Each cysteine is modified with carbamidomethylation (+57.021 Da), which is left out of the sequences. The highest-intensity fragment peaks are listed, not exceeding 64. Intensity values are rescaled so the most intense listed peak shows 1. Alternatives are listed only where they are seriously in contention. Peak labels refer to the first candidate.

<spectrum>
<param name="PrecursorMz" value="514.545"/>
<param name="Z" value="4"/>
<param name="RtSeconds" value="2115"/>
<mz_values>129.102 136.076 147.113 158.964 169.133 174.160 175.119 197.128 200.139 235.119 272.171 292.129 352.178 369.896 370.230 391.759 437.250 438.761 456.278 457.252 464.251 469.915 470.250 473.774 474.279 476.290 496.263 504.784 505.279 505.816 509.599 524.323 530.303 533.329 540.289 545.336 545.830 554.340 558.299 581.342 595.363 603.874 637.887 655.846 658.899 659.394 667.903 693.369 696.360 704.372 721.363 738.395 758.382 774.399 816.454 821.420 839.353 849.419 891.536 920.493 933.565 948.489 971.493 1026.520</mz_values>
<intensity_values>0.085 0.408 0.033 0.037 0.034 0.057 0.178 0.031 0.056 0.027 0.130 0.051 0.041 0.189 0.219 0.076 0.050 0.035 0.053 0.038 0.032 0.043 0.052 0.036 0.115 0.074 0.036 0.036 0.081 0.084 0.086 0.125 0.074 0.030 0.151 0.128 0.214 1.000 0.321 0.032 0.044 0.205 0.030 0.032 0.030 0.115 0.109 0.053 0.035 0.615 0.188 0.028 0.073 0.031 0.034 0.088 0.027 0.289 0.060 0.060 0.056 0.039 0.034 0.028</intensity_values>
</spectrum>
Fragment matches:
imm(Y): 136.08
internal VP-CO: 169.13
y1+: 175.12
internal VP: 197.13
internal YQ: 292.13
b7-H2O++: 352.18
y9+++: 369.90
y9+++ isotope: 370.23
y6++: 391.76
y7++: 456.28
b5+: 457.25
y8++: 505.82
a6+: 530.30
b6-H2O+: 540.29
y9-H2O++: 545.34
y9-NH3++: 545.83
y9++: 554.34
b6+: 558.30
internal PVEVR: 581.34
y10-NH3++: 595.36
y10++: 603.87
y11-H2O++: 658.90
y11-NH3++: 659.39
y11++: 667.90
a7+: 693.37
b7+: 721.36
a8+: 821.42
b8+: 849.42
a9+: 920.49
b9+: 948.49
Shortlist:
1. RVGGSTYQVPVEVRPVRR (confidence 0.99)
Modified residues: none
Elemental formula: C89H151N31O25
Theoretical neutral mass: 2054.1497 Da

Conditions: Enzyme: trypsin. Instrument: Q Exactive HF.